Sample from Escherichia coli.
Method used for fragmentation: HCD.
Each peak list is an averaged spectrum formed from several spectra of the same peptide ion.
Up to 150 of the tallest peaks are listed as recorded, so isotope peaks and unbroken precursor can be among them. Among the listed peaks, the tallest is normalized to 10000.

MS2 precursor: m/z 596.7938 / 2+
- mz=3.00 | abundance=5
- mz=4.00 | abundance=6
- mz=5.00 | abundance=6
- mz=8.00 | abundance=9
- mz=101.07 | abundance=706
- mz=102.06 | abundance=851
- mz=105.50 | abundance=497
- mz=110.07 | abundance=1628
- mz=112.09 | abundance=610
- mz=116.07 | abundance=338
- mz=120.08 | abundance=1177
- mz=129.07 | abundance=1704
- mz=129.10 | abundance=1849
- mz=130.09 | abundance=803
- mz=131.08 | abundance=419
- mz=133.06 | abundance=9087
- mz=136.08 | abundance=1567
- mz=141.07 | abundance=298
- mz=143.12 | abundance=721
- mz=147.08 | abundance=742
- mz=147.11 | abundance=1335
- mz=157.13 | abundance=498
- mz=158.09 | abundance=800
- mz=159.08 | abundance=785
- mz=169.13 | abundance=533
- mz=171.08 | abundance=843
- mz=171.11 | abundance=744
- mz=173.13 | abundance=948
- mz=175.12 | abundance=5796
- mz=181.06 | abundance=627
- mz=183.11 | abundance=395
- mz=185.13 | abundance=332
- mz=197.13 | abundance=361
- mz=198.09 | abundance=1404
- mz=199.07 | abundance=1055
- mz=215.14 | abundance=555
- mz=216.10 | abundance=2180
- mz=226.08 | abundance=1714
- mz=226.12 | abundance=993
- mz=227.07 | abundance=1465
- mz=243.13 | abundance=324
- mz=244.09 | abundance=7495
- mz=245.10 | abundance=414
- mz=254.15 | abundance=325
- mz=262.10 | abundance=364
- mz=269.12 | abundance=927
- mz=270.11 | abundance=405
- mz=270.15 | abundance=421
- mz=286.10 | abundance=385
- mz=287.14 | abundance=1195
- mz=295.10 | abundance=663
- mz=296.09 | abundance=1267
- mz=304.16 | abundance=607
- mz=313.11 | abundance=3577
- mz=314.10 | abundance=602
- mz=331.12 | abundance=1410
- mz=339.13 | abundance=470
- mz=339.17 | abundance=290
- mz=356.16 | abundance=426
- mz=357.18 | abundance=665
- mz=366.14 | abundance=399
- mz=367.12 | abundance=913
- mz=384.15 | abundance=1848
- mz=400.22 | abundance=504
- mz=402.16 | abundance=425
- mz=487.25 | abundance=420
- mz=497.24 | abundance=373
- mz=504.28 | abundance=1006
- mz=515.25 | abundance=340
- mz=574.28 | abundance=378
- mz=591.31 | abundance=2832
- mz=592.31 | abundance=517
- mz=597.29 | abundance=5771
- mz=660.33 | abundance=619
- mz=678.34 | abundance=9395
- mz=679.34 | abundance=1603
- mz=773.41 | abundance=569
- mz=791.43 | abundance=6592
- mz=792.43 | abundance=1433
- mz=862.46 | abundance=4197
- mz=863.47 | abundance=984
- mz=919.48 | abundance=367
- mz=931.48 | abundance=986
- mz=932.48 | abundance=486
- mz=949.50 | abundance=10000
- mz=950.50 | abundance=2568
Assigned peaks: 101.07 [Imm-Q], 102.06 [Imm-E], 112.09 [Imm-R-NH3], 131.08 [int. SA-CO], 141.07 [int. SA-H2O], 157.13 [int. AL-CO], 158.09 [y1-NH3], 159.08 [int. SA], 175.12 [y1], 185.13 [int. AL], 215.14 [int. IE-CO], 216.10 [a2], 226.08 [b2-H2O], 227.07 [b2-NH3], 243.13 [int. IE], 244.09 [b2], 245.10 [b2 isotope], 262.10 [int. SSS], 287.14 [y2-NH3], 304.16 [y2], 313.11 [b3-H2O], 314.10 [b3-NH3], 331.12 [b3], 384.15 [b4-H2O], 400.22 [y3-NH3], 402.16 [b4], 487.25 [y4-NH3], 497.24 [b5-H2O], 504.28 [y4], 515.25 [b5], 574.28 [y5-NH3], 591.31 [y5], 592.31 [y5 isotope], 660.33 [y6-H2O], 678.34 [y6], 679.34 [y6 isotope], 773.41 [y7-H2O], 791.43 [y7], 792.43 [y7 isotope], 862.46 [y8], 863.47 [y8 isotope], 931.48 [y9-H2O], 932.48 [y9-H2O isotope], 949.50 [y9], 950.50 [y9 isotope]
Rank 1: N[+0.9840]QSALSSSIER (confidence 0.99)
Molecular formula: C47H81N15O21
Theoretical neutral mass: 1191.5731 Da
Explained intensity: 65%
Bond coverage: 8 of 10
Source protein: Flagellin (fliC, P04949)
Location: 21-31
Species: Escherichia coli
Order taken from the database: N1-Q2, S8-I9